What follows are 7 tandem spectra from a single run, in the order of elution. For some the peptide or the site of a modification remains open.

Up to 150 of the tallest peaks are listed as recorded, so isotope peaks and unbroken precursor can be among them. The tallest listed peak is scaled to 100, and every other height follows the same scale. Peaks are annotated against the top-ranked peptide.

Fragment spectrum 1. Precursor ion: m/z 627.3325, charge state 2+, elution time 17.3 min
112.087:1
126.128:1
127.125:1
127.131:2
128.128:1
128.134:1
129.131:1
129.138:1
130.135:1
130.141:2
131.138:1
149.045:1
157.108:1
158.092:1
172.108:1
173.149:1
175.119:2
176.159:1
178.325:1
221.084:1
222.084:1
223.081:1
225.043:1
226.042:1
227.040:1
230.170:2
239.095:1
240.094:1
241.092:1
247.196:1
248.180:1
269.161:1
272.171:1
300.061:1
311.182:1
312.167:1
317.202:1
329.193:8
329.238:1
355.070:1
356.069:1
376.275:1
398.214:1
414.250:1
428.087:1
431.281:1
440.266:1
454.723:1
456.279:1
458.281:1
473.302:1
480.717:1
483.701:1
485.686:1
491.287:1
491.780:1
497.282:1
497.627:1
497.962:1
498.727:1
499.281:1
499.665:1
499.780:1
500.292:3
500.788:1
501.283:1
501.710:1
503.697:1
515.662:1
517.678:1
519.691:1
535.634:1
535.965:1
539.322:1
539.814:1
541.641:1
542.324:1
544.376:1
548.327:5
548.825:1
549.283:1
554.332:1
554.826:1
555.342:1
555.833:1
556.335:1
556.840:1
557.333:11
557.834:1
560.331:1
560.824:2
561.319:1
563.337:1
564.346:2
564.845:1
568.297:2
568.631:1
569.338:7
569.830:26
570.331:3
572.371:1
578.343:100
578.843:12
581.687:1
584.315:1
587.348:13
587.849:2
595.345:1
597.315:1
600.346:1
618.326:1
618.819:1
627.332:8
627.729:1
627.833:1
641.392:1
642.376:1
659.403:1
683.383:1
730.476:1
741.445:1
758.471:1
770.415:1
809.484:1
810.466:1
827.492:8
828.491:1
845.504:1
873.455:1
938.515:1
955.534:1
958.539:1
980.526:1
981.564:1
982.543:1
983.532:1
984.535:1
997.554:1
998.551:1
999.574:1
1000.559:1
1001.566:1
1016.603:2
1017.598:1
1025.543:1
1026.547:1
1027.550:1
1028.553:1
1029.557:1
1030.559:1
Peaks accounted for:
  175.12 y1
  329.19 y3
  317.20 b1
  473.30 b2
  572.37 b3
  659.40 b4
  758.47 b5
  157.11 y1-H2O
  158.09 y1-NH3
  311.18 y3-H2O
  312.17 y3-NH3
  398.21 y4-H3PO4
  497.28 y5-H3PO4
  584.32 y6-H3PO4
  683.38 y7-H3PO4
  456.28 b2-NH3
  555.34 b3-NH3
  641.39 b4-H2O
  642.38 b4-NH3
  741.45 b5-NH3
  827.49 b6-H3PO4
  414.25 b6-H3PO4²⁺
  454.72 b6-NH3²⁺
  981.56 b8-H3PO4
  491.29 b8-H3PO4²⁺
  544.38 a3
  730.48 a5
  578.34 precursor-H3PO4²⁺
  618.33 precursor-H2O²⁺
  618.82 precursor-NH3²⁺
  627.33 precursor²⁺
  112.09 imm(R-NH3)
  230.17 cleaved tag
  126.13 tag reporter
  127.13 tag reporter
  127.13 tag reporter
  128.13 tag reporter
  128.13 tag reporter
  129.13 tag reporter
  129.14 tag reporter
  130.14 tag reporter
  130.14 tag reporter
  131.14 tag reporter
  578.84 precursor-H3PO4²⁺ isotope
  627.83 precursor²⁺ isotope
  828.49 b6-H3PO4 isotope
Proposed sequence: [TMT6plex]-SRVSVS[Phospho]PGR
ID confidence: fair
Other contenders: [TMT6plex]-SRVS[Phospho]VSPGR, speculative

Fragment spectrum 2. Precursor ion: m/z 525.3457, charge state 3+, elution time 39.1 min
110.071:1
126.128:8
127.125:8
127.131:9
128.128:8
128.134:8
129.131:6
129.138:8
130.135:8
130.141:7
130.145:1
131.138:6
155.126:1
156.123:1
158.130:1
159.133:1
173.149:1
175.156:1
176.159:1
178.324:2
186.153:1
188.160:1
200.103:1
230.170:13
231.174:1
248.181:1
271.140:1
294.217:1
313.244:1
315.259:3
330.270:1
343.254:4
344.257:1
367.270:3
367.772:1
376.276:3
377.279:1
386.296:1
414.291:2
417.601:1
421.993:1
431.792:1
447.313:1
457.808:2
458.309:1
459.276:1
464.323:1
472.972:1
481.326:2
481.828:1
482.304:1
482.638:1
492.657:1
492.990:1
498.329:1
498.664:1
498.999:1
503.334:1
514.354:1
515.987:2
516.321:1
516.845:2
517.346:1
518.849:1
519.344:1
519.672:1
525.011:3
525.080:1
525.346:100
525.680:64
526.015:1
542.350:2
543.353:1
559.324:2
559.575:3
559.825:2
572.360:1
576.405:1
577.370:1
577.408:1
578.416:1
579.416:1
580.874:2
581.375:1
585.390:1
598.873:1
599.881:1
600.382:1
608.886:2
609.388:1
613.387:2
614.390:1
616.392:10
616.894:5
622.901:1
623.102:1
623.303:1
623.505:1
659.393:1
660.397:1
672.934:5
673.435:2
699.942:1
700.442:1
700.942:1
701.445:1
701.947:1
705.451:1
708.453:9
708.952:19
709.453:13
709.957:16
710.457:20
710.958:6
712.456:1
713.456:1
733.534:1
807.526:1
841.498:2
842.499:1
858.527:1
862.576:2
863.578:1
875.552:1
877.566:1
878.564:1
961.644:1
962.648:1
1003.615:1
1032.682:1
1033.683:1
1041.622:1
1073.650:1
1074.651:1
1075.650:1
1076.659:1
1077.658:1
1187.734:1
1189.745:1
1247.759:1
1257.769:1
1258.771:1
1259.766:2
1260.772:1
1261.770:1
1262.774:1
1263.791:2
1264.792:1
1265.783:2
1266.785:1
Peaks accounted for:
  376.28 y1
  733.53 y2
  367.27 y2²⁺
  862.58 y3
  431.79 y3²⁺
  961.64 y4
  481.33 y4²⁺
  1032.68 y5
  516.85 y5²⁺
  580.87 y6²⁺
  616.39 y7²⁺
  343.25 b1
  414.29 b2
  542.35 b3
  613.39 b4
  712.46 b5
  841.50 b6
  599.88 b7²⁺
  572.36 y6-NH3²⁺
  315.26 a1
  386.30 a2
  514.35 a3
  585.39 a4
  519.34 precursor-H2O³⁺
  519.67 precursor-NH3³⁺
  525.35 precursor³⁺
  271.14 internal-AQA
  230.17 cleaved tag
  126.13 tag reporter
  127.13 tag reporter
  127.13 tag reporter
  128.13 tag reporter
  128.13 tag reporter
  129.13 tag reporter
  129.14 tag reporter
  130.14 tag reporter
  130.14 tag reporter
  130.15 tag reporter
  131.14 tag reporter
  231.17 cleaved tag isotope
  344.26 b1 isotope
  367.77 y2²⁺ isotope
  377.28 y1 isotope
  481.83 y4²⁺ isotope
  517.35 y5²⁺ isotope
  525.68 precursor³⁺ isotope
  526.02 precursor³⁺ 2nd isotope
  543.35 b3 isotope
  581.38 y6²⁺ isotope
  600.38 b7²⁺ isotope
  614.39 b4 isotope
  616.89 y7²⁺ isotope
  713.46 b5 isotope
  842.50 b6 isotope
  863.58 y3 isotope
  962.65 y4 isotope
  1033.68 y5 isotope
Proposed sequence: [TMT6plex]-IAQAVEK[TMT6plex]K[TMT6plex]
ID confidence: firm
Elemental formula: C63[13C]12H131N14[15N]3O18
Calculated monoisotopic mass: 1573.0172 Da
Intensity explained: 66%
Bonds covered: 7 of 7

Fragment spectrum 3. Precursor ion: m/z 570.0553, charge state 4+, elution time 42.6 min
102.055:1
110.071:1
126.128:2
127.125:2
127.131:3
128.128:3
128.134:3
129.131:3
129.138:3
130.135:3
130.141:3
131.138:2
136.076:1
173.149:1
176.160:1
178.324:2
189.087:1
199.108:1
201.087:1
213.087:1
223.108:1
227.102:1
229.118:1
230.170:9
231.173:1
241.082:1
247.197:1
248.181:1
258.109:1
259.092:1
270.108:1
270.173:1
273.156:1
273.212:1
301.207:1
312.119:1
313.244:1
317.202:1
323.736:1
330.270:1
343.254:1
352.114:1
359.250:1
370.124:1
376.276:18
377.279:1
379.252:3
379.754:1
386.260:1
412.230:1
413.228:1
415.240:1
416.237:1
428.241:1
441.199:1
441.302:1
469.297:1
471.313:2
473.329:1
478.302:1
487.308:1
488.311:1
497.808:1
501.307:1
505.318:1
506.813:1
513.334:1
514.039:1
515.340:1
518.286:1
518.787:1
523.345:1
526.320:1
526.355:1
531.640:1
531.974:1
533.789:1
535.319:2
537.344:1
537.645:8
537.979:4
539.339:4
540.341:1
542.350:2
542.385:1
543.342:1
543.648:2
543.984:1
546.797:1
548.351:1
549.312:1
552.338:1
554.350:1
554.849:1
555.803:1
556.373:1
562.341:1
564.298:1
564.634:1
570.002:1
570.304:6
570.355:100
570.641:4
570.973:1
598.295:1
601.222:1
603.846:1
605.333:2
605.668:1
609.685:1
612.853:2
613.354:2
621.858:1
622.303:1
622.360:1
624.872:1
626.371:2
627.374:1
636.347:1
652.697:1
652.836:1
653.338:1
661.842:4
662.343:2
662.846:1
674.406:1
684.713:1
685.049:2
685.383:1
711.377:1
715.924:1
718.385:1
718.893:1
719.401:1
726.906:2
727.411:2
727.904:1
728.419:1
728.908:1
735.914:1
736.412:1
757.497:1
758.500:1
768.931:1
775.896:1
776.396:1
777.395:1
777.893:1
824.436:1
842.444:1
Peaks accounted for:
  376.28 y1
  539.34 y2
  270.17 y2²⁺
  626.37 y3
  842.44 y5
  317.20 b1
  428.24 b3²⁺
  555.80 b6²⁺
  661.84 b8²⁺
  718.39 b9²⁺
  775.90 b10²⁺
  359.25 y1-NH3
  824.44 y5-H2O
  757.50 b3-H3PO4
  379.25 b3-H3PO4²⁺
  478.30 b5-H3PO4²⁺
  518.29 b5-H2O²⁺
  506.81 b6-H3PO4²⁺
  546.80 b6-H2O²⁺
  612.85 b8-H3PO4²⁺
  652.84 b8-H2O²⁺
  726.91 b10-H3PO4²⁺
  189.09 internal-TS
  199.11 internal-PT
  213.09 internal-PD
  229.12 internal-DL
  270.11 internal-GPD
  441.20 internal-PDLD
  136.08 imm(Y)
  230.17 cleaved tag
  126.13 tag reporter
  127.13 tag reporter
  127.13 tag reporter
  128.13 tag reporter
  128.13 tag reporter
  129.13 tag reporter
  129.14 tag reporter
  130.14 tag reporter
  130.14 tag reporter
  131.14 tag reporter
  231.17 cleaved tag isotope
  377.28 y1 isotope
  379.75 b3-H3PO4²⁺ isotope
  518.79 b5-H2O²⁺ isotope
  540.34 y2 isotope
  613.35 b8-H3PO4²⁺ isotope
  627.37 y3 isotope
  653.34 b8-H2O²⁺ isotope
  662.34 b8²⁺ isotope
  662.85 b8²⁺ 2nd isotope
  718.89 b9²⁺ isotope
  719.40 b9²⁺ 2nd isotope
  727.41 b10-H3PO4²⁺ isotope
  758.50 b3-H3PO4 isotope
  776.40 b10²⁺ isotope
Proposed sequence: [TMT6plex]-SK[TMT6plex]T[Phospho]PTGPDLDTSYK[TMT6plex]
ID confidence: good
Elemental formula: C89[13C]12H165N19[15N]3O34P
Calculated monoisotopic mass: 2276.1910 Da
Intensity explained: 35%
Bonds covered: 9 of 13

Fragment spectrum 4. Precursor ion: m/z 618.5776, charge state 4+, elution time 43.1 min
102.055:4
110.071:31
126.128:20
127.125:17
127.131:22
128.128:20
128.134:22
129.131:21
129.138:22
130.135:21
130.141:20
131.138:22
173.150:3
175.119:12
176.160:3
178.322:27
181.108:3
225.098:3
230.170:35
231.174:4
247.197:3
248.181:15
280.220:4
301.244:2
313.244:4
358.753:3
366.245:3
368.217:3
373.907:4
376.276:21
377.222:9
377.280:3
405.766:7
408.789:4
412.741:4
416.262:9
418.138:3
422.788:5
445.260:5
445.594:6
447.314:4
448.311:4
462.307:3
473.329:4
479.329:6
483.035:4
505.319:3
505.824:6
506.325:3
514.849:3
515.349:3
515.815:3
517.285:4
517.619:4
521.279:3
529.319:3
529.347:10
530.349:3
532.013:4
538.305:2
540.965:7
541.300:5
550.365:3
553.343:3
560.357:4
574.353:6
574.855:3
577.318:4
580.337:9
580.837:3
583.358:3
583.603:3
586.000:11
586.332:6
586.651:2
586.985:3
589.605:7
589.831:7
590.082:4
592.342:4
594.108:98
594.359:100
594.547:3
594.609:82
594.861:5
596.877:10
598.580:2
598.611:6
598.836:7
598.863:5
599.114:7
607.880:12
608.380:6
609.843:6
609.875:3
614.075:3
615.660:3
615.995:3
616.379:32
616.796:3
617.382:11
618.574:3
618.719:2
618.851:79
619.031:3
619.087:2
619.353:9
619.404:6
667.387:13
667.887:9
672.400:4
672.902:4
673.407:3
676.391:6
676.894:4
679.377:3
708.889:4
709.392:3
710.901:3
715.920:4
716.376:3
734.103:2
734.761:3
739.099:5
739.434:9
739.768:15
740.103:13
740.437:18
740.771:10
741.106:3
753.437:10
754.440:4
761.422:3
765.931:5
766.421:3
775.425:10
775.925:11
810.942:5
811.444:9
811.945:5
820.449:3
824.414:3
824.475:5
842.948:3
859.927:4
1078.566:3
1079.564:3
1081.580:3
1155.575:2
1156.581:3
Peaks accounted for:
  175.12 y1
  416.26 y4
  529.35 y5
  616.38 y6
  753.44 y7
  377.22 y7²⁺
  824.48 y8
  412.74 y8²⁺
  1155.58 y11
  716.38 b9²⁺
  824.41 b11²⁺
  859.93 b12²⁺
  368.22 y7-H2O²⁺
  405.77 b4-H3PO4²⁺
  462.31 b5-H3PO4²⁺
  505.82 b6-H3PO4²⁺
  574.35 b7-H3PO4²⁺
  609.88 b8-H3PO4²⁺
  667.39 b9-H3PO4²⁺
  710.90 b10-H3PO4²⁺
  775.43 b11-H3PO4²⁺
  810.94 b12-H3PO4²⁺
  614.08 precursor-H2O⁴⁺
  618.57 precursor⁴⁺
  102.06 imm(E)
  110.07 imm(H)
  230.17 cleaved tag
  126.13 tag reporter
  127.13 tag reporter
  127.13 tag reporter
  128.13 tag reporter
  128.13 tag reporter
  129.13 tag reporter
  129.14 tag reporter
  130.14 tag reporter
  130.14 tag reporter
  131.14 tag reporter
  231.17 cleaved tag isotope
  506.33 b6-H3PO4²⁺ isotope
  530.35 y5 isotope
  574.86 b7-H3PO4²⁺ isotope
  617.38 y6 isotope
  667.89 b9-H3PO4²⁺ isotope
  754.44 y7 isotope
  775.93 b11-H3PO4²⁺ isotope
  1156.58 y11 isotope
Proposed sequence: [TMT6plex]-K[TMT6plex]GPS[Phospho]LSHADSEAHSLVAAR
ID confidence: good
Elemental formula: C97[13C]8H174N29[15N]2O35P
Calculated monoisotopic mass: 2470.2735 Da
Intensity explained: 36%
Bonds covered: 8 of 18

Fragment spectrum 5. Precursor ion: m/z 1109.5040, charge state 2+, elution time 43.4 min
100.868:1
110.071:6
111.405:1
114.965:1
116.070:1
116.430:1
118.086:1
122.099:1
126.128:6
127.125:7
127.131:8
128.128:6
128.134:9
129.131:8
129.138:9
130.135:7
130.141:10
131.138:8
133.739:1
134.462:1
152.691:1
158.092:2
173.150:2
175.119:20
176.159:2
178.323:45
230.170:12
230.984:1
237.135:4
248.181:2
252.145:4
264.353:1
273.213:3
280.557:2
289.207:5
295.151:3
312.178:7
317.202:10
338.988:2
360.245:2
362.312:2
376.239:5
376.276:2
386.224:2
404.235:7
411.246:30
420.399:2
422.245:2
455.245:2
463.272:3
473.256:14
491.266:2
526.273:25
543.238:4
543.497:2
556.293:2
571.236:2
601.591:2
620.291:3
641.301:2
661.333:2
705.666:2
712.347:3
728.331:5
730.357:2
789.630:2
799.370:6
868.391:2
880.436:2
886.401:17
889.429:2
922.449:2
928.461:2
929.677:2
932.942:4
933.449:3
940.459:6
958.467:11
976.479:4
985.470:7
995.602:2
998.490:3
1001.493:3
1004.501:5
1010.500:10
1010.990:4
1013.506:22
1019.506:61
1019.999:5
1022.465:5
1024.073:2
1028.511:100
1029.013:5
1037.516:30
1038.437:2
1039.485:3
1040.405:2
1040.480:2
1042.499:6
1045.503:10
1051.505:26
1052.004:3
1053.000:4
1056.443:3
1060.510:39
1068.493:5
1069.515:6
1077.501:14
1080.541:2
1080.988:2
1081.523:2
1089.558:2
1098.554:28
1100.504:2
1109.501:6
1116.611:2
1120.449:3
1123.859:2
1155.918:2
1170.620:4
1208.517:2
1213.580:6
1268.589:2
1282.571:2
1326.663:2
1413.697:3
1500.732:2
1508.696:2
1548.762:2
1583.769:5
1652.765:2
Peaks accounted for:
  175.12 y1
  312.18 y2
  411.25 y3
  526.27 y4
  641.30 y5
  728.33 y6
  799.37 y7
  886.40 y8
  985.47 y9
  1098.55 y10
  1213.58 y11
  1326.66 y12
  1413.70 y13
  1500.73 y14
  317.20 b1
  404.24 b2
  571.24 b3
  1120.45 b8
  158.09 y1-NH3
  295.15 y2-NH3
  868.39 y8-H2O
  1080.54 y10-H2O
  1081.52 y10-NH3
  1583.77 y15-CH4SO
  386.22 b2-H2O
  473.26 b3-H3PO4
  620.29 b4-H3PO4
  1022.47 b8-H3PO4
  1056.44 b8-CH4SO
  1268.59 b10-CH4SO
  289.21 a1
  376.24 a2
  543.24 a3
  1060.51 precursor-H3PO4²⁺
  1077.50 precursor-CH4SO²⁺
  1109.50 precursor²⁺
  110.07 imm(H)
  230.17 cleaved tag
  126.13 tag reporter
  127.13 tag reporter
  127.13 tag reporter
  128.13 tag reporter
  128.13 tag reporter
  129.13 tag reporter
  129.14 tag reporter
  130.14 tag reporter
  130.14 tag reporter
  131.14 tag reporter
Proposed sequence: [TMT6plex]-SSS[Phospho]M[Oxidation]SSIDLVSASDDVHR
ID confidence: good
Other contenders: [TMT6plex]-SSSM[Oxidation]S[Phospho]SIDLVSASDDVHR, speculative
Elemental formula: C83[13C]4H146N24[15N]O38PS
Calculated monoisotopic mass: 2216.9823 Da
Intensity explained: 44%
Bonds covered: 17 of 17

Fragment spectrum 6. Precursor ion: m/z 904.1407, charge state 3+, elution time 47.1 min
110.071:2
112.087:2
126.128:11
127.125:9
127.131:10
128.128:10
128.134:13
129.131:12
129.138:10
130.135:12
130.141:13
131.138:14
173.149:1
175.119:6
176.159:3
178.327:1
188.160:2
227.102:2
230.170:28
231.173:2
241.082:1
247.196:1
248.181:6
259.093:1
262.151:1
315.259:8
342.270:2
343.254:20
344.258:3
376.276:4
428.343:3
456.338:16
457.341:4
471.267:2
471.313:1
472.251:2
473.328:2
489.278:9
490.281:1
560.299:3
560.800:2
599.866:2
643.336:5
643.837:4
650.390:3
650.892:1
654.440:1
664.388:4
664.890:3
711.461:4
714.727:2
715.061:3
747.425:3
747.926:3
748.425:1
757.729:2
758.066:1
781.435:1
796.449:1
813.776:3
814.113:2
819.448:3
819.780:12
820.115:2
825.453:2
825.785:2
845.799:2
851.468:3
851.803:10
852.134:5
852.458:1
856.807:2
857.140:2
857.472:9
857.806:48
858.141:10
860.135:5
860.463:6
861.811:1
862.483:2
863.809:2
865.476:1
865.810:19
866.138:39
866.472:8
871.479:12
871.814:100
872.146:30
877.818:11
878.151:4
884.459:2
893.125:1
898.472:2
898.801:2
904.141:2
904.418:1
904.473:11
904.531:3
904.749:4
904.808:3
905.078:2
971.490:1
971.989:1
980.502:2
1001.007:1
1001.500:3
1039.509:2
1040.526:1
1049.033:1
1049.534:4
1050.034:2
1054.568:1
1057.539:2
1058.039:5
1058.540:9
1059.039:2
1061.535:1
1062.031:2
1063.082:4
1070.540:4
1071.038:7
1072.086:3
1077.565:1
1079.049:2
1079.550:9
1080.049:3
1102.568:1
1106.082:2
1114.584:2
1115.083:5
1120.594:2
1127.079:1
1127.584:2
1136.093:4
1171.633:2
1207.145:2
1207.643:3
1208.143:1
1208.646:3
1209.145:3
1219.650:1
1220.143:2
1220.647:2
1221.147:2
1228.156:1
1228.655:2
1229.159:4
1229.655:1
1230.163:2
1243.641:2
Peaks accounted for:
  175.12 y1
  262.15 y2
  489.28 y4
  560.30 y9²⁺
  343.25 b1
  456.34 b2
  654.44 b4
  711.46 b5
  599.87 b9²⁺
  664.39 b10²⁺
  471.27 y4-H2O
  472.25 y4-NH3
  1102.57 y9-NH3
  643.34 y11-H3PO4²⁺
  1079.05 y19-H3PO4²⁺
  747.43 b12-H3PO4²⁺
  1219.65 b20-H3PO4²⁺
  315.26 a1
  428.34 a2
  871.48 precursor-H3PO4³⁺
  898.47 precursor-NH3³⁺
  904.14 precursor³⁺
  110.07 imm(H)
  112.09 imm(R-NH3)
  230.17 cleaved tag
  126.13 tag reporter
  127.13 tag reporter
  127.13 tag reporter
  128.13 tag reporter
  128.13 tag reporter
  129.13 tag reporter
  129.14 tag reporter
  130.14 tag reporter
  130.14 tag reporter
  131.14 tag reporter
  231.17 cleaved tag isotope
  344.26 b1 isotope
  457.34 b2 isotope
  490.28 y4 isotope
  560.80 y9²⁺ isotope
  643.84 y11-H3PO4²⁺ isotope
  664.89 b10²⁺ isotope
  747.93 b12-H3PO4²⁺ isotope
  748.43 b12-H3PO4²⁺ 2nd isotope
  898.80 precursor-NH3³⁺ isotope
  1220.14 b20-H3PO4²⁺ isotope
  1220.65 b20-H3PO4²⁺ 2nd isotope
  1221.15 b20-H3PO4²⁺ 3rd isotope
Proposed sequence: [TMT6plex]-LLPTGPPHREPS[Phospho]PVRYDNLSR
ID confidence: firm
Elemental formula: C114[13C]4H190N34[15N]O36P
Calculated monoisotopic mass: 2709.3955 Da
Intensity explained: 35%
Bonds covered: 10 of 20

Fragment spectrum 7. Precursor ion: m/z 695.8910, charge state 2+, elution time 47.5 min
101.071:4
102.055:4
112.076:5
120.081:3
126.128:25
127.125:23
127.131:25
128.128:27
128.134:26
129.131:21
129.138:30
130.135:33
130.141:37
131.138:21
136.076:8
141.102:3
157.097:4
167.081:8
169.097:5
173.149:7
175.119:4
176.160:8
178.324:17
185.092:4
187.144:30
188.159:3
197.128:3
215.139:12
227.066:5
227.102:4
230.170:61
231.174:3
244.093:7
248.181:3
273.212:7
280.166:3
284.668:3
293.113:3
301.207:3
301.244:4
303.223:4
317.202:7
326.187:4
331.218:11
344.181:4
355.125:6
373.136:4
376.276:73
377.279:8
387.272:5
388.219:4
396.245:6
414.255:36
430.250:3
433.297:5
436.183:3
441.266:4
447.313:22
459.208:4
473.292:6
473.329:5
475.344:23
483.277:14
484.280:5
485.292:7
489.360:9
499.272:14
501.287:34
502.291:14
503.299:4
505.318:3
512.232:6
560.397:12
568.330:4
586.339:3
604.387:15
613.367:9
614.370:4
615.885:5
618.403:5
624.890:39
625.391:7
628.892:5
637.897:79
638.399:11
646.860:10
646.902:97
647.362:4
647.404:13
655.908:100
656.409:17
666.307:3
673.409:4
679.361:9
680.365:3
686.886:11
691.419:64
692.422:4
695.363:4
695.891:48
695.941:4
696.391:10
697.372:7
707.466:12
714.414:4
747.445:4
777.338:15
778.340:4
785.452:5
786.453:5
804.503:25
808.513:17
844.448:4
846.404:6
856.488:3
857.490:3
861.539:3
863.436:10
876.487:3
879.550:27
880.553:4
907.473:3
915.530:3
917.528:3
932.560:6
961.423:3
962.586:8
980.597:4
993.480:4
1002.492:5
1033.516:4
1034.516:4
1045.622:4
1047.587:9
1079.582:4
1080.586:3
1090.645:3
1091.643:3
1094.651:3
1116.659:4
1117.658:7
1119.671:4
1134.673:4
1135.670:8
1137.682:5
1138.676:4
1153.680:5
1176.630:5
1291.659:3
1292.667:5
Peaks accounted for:
  376.28 y1
  447.31 y2
  560.40 y3
  707.47 y4
  808.51 y5
  879.55 y6
  331.22 b1
  512.23 b2
  396.25 y5-NH3²⁺
  861.54 y6-H2O
  962.59 y7-H3PO4
  414.26 b2-H3PO4
  485.29 b3-H3PO4
  586.34 b4-H3PO4
  666.31 b4-H2O
  917.53 b7-H3PO4
  303.22 a1
  646.90 precursor-H3PO4²⁺
  686.89 precursor-H2O²⁺
  695.89 precursor²⁺
  120.08 imm(F)
  230.17 cleaved tag
  126.13 tag reporter
  127.13 tag reporter
  127.13 tag reporter
  128.13 tag reporter
  128.13 tag reporter
  129.13 tag reporter
  129.14 tag reporter
  130.14 tag reporter
  130.14 tag reporter
  131.14 tag reporter
  231.17 cleaved tag isotope
  377.28 y1 isotope
  647.40 precursor-H3PO4²⁺ isotope
  696.39 precursor²⁺ isotope
  880.55 y6 isotope
Proposed sequence: [TMT6plex]-TT[Phospho]ATFIAK[TMT6plex]
ID confidence: good
Other contenders: [TMT6plex]-T[Phospho]TATFIAK[TMT6plex], speculative
Elemental formula: C55[13C]8H106N11[15N]2O19P
Calculated monoisotopic mass: 1389.7675 Da
Intensity explained: 44%
Bonds covered: 7 of 7

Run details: The sample was sourced from Mus musculus. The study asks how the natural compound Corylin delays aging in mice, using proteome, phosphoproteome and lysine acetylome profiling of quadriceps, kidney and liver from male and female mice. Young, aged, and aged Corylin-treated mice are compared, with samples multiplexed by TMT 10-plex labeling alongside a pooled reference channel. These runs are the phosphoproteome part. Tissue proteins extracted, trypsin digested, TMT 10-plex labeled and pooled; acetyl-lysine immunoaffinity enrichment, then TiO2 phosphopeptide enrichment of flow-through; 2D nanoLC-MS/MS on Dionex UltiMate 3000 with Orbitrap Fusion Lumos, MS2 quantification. Experimental condition: strain: C57BL/6J; material: quadriceps muscle; extract: TiO2 phosphopeptide enrichment (acetyl-lysine flow-through); sex: male; mixed groups: young, aged, aged + Corylin, pooled reference. Enzymatic digestion was performed using trypsin. Source instrument: Orbitrap Fusion Lumos.